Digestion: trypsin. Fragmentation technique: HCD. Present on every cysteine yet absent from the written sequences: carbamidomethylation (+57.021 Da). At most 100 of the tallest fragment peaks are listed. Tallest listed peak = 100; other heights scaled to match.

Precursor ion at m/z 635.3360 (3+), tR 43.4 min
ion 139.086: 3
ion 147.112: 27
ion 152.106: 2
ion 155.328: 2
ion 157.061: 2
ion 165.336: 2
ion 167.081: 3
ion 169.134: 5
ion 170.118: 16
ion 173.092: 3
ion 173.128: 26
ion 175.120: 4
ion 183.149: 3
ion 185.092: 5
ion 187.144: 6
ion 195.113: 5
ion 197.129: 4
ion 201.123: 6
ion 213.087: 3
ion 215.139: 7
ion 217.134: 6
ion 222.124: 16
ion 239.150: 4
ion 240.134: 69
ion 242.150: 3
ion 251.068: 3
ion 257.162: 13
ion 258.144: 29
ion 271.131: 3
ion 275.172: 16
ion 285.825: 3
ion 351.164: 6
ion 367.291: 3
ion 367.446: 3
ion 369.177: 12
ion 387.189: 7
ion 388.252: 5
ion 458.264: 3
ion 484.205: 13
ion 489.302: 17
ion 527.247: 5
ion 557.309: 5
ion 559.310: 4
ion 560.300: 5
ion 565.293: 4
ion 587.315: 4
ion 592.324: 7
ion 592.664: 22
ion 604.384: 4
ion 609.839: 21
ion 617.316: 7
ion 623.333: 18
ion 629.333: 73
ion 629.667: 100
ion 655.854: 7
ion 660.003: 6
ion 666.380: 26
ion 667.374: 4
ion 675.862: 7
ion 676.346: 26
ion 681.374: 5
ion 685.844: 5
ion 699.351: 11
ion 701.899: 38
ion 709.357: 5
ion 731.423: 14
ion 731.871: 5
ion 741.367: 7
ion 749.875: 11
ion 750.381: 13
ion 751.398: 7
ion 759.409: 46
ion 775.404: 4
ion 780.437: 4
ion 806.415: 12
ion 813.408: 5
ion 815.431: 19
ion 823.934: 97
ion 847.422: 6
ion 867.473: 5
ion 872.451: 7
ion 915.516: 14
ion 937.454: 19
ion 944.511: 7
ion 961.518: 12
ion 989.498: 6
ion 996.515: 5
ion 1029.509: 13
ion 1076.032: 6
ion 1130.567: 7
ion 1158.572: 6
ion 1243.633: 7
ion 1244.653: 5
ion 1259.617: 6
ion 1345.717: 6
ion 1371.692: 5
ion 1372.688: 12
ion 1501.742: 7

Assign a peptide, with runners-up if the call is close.
EKEDALTRTELETLQK
Certainty: very high
Next best: none

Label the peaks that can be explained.
147.112 -> y1+; 275.172 -> y2+; 388.252 -> y3+; 489.302 -> y4+; 731.423 -> y6+; 961.518 -> y8+; 559.310 -> y9++; 609.839 -> y10++; 666.380 -> y11++; 701.899 -> y12++; 759.409 -> y13++; 823.934 -> y14++; 592.324 -> y15+++; 258.144 -> b2+; 387.189 -> b3+; 815.431 -> b14++; 257.162 -> y2-H2O+; 240.134 -> b2-H2O+; 369.177 -> b3-H2O+; 185.092 -> b3-H2O++; 484.205 -> b4-H2O+; 699.351 -> b12-H2O++; 749.875 -> b13-H2O++; 806.415 -> b14-H2O++; 629.333 -> precursor-H2O+++; 629.667 -> precursor-NH3+++; 187.144 -> internal-LT-CO; 197.129 -> internal-LT-H2O; 215.139 -> internal-LT; 242.150 -> internal-LQ; 750.381 -> b13-H2O++ M+1